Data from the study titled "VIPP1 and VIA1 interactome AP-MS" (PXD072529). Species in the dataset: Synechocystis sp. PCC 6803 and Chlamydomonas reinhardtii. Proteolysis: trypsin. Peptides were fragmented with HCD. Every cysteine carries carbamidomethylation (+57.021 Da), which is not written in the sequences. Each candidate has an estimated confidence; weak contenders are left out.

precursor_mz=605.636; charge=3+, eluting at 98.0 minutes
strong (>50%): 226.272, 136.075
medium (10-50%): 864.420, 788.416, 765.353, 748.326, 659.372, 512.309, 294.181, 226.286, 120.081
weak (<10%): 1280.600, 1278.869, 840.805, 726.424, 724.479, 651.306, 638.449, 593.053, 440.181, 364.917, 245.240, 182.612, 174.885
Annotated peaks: 294.181 is y2 +FK, 651.306 is y5 +NQD, 765.353 is y6 +N, 864.420 is y7 +V, 512.309 is b5, 659.372 is b6 +F, 788.416 is b7 +E, 748.326 is y6-NH3, 440.181 is int(FEY), 120.081 is F immonium, 136.075 is Y immonium
Match: TPSLIFEYVNNQDFK
Certainty: 0.99
Modified residues: none
Elemental formula: C84H123N19O26
Explained intensity: 52%
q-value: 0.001